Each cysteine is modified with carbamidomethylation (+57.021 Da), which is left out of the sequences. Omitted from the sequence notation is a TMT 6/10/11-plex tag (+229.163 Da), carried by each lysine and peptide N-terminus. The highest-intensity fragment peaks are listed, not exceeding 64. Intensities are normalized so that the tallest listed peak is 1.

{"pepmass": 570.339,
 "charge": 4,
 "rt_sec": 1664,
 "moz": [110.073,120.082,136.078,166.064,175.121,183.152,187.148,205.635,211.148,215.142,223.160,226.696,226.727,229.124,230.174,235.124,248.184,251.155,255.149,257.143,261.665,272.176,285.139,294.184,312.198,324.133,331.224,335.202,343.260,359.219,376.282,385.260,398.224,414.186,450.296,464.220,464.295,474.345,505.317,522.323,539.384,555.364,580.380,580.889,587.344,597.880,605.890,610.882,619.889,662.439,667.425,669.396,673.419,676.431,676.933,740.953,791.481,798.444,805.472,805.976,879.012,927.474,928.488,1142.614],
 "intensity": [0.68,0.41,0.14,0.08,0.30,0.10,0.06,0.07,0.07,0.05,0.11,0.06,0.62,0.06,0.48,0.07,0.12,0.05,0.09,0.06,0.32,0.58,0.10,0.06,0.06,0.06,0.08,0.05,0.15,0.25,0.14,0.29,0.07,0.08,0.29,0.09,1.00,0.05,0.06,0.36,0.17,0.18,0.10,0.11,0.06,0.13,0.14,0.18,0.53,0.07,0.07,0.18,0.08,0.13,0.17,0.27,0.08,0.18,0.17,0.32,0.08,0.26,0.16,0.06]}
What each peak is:
175.12: y1
272.18: y2
385.26: y3
522.32: y4
261.67: y4^2
669.40: y5
335.20: y5^2
798.44: y6
927.47: y7
359.22: b1
464.30: b4^2
619.89: b7^2
676.43: b8^2
740.95: b9^2
805.47: b10^2
879.01: b11^2
255.15: y2-NH3
610.88: b7-H2O^2
667.43: b8-H2O^2
331.22: a1
183.15: internal PL-CO
187.15: internal LT-CO
211.15: internal PL
215.14: internal LT
223.16: internal HI-CO
251.16: internal HI
257.14: internal FH-CO
285.14: internal FH
294.18: internal PLT-H2O
312.20: internal PLT
398.22: internal FHI
414.19: internal EFH
110.07: H immonium
120.08: F immonium
230.17: intact tag
676.93: b8^2+i
805.98: b10^2+i
928.49: y7+i
Candidates, best first:
1. EPNKPLTIEEFHIPR (0.99)
Elemental formula: C99[13C]8H170N24[15N]2O28; Theoretical neutral mass: 2277.2887 Da; Intensity explained: 72%; Bonds covered: 10 of 14; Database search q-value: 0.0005; Stretches of unproven order: P2-K4, P5-T7

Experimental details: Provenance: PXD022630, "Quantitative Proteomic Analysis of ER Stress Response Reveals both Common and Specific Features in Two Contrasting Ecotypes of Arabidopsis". The material is from Arabidopsis thaliana. The sample: material: whole seedlings. The proteins were cleaved with trypsin. Acquisition details: instrument Q Exactive, fragmentation HCD.